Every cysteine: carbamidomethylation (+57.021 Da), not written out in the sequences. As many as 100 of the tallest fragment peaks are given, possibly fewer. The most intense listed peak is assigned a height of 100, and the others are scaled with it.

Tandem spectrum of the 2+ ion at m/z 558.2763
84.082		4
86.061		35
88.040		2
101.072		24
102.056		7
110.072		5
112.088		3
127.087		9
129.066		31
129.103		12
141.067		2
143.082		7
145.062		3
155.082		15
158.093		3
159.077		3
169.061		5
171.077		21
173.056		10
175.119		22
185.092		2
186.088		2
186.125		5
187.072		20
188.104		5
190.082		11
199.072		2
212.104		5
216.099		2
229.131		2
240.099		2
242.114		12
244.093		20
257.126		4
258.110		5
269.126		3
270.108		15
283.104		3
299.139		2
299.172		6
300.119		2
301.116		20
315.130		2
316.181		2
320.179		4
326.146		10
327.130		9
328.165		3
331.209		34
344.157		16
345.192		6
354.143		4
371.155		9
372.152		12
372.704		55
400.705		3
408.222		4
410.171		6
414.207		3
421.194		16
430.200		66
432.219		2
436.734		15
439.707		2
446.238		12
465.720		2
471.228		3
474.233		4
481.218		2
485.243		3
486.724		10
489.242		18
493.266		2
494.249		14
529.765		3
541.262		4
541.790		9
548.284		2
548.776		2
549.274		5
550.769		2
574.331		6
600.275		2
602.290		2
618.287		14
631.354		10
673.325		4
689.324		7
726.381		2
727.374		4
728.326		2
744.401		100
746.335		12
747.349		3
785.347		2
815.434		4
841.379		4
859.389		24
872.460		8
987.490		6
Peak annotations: y1 +R 175.12; y3 +GV 331.21; y4 +D 446.24; y5 +K 574.33; y6 +G 631.35; y6 2+ 316.18; y7 +P[Oxidation] 744.40; y7 2+ 372.70; y8 +A 815.43; y8 2+ 408.22; y9 +G 872.46; y9 2+ 436.73; y10 +D 987.49; y10 2+ 494.25; y11 2+ +A 529.77; b2 +GA 129.07; b3 +D 244.09; b4 +G 301.12; b5 +A 372.15; b9 785.35; y1-NH3 158.09; y7-NH3 727.37; y10-H2O 2+ 485.24; b4-H2O 283.10; b5-H2O 354.14; a2 101.07; a3 216.10; a5 344.16; p-H2O 2+ 549.27; internal-P[Oxidation]G-CO 143.08; internal-DG-CO 145.06; internal-AD-CO 159.08; internal-P[Oxidation]G 171.08; internal-DG 173.06; internal-AP[Oxidation] 185.09; internal-GK 186.13; internal-AD 187.07; internal-GAP[Oxidation] 242.11; internal-P[Oxidation]GK 299.17; internal-ADGA 315.13; imm. K-NH3 84.08; imm. D 88.04; imm. R-NH3 112.09
Best match: GADGAP[Oxidation]GKDGVR
Estimated confidence: 0.90
Precursor error: +1.2 ppm
Backbone bonds with an ion: 10 of 11
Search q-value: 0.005

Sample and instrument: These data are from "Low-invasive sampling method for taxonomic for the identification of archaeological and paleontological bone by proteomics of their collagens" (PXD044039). Cleaved with trypsin. The measurements were made on Q Exactive Plus.